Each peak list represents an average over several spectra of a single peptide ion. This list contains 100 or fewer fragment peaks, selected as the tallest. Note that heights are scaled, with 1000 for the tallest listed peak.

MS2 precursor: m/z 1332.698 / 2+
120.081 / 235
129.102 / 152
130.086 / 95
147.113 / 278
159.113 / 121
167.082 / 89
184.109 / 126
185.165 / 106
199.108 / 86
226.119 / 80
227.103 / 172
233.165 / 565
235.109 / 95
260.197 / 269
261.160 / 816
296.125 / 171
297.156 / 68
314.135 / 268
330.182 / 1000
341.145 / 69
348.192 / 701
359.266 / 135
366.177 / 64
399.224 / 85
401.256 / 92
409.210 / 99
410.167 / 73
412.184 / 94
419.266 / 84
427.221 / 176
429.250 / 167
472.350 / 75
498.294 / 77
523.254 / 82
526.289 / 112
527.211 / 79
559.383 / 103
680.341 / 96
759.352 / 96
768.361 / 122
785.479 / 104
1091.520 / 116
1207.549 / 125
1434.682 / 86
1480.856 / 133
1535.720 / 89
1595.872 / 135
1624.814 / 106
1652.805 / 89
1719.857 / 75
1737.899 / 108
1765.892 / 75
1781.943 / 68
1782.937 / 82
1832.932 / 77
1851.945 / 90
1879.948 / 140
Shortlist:
  LFSVPNPGAADDFLSVINPESLVIK + a sodium ion in place of a proton (+21.982 Da) (site open) (near certain, 99%)
Source protein: Glutamine--tRNA ligase (glnS, P00962)
Organism: Escherichia coli
Peak assignments: 120.081 immonium F; 129.102 y(1)-H2O; 130.086 y(1)-NH3; 147.113 y(1); 199.108 int. PE-CO; 226.119 int. PGA; 227.103 int. PE; 233.165 a(2); 235.109 int. FS; 260.197 y(2); 261.160 b(2); 296.125 int. PES-H2O; 297.156 int. PGAA; 314.135 int. PES; 330.182 b(3)-H2O; 341.145 int. NPE; 348.192 b(3); 359.266 y(3); 366.177 int. PNPG; 412.184 int. PGAAD; 427.221 int. PESL; 429.250 b(4)-H2O; 472.350 y(4); 526.289 int. PESLV; 559.383 y(5); 785.479 y(7); 1535.720 b(15)-H2O; 1595.872 y(14); 1624.814 a(16); 1652.805 b(16); 1737.899 a(17); 1765.892 b(17); 1781.943 y(16); 1782.937 y(16) 13C; 1851.945 a(18); 1879.948 b(18)

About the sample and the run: The sample was prepared from Escherichia coli. Precursor fragmentation: HCD.